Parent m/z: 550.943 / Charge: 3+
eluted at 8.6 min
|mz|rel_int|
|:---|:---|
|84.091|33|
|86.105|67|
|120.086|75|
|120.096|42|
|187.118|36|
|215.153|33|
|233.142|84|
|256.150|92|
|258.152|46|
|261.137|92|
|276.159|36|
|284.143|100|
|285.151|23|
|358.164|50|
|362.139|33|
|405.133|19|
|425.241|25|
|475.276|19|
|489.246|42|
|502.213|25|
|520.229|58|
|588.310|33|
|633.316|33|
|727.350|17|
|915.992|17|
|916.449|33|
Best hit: M[+15.9949]LIDVFPWIEDEK - 0.99
Share of listed intensity explained: 33%; Cleavages seen: 6 of 12; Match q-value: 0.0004; From protein: Chemotaxis protein CheV1 (cheV1, O24864); Position in protein: 171-183; Species: Helicobacter pylori; Observed mass: 1649.807 Da; Stretches of unproven order: M1-D4, P7-W8, E10-D11, E12-K13
Peak annotations:
258.152  y2-H2O
276.159  y2
358.164  internal IED
425.241  b4-CH4SO
489.246  b4
502.213  y4-H2O
520.229  y4
588.310  b5
633.316  y5
916.449  y7

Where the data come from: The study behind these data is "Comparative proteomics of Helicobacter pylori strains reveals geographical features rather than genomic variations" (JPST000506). Proteins were subjected to digestion with trypsin.